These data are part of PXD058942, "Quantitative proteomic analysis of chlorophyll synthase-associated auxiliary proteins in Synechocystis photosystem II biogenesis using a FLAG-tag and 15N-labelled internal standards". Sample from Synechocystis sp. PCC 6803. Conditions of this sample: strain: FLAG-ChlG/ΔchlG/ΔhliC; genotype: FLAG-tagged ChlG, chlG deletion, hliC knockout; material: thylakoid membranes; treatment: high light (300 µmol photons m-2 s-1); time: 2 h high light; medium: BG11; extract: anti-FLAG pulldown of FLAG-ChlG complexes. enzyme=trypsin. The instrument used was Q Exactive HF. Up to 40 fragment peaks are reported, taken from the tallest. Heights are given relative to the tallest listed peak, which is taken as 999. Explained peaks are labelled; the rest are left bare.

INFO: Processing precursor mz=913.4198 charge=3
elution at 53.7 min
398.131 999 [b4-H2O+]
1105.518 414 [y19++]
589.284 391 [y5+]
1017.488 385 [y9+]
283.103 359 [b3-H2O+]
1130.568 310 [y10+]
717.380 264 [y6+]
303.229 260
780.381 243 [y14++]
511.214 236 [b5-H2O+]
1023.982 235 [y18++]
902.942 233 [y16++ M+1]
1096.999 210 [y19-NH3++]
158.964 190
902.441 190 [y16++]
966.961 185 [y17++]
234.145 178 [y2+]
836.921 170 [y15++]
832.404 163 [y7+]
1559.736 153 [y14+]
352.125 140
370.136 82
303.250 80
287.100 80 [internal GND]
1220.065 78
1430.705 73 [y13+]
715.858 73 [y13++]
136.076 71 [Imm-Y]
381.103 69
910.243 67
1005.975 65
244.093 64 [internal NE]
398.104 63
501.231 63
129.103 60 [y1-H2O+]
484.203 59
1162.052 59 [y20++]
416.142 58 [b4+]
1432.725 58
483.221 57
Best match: EGNDLYNEMIESNVINADKPEESK
Conf.: 0.99
Elemental formula: C114H180N30O46S; Calculated mass: 2737.2389 Da; Cleavages seen: 14 of 23; From protein: ATP synthase subunit beta (atpD, P26527); Protein's organism: Synechocystis sp.; Order not shown by the fragments: E1-D4, S12-V14, N16-A17, P20-E22, S23-K24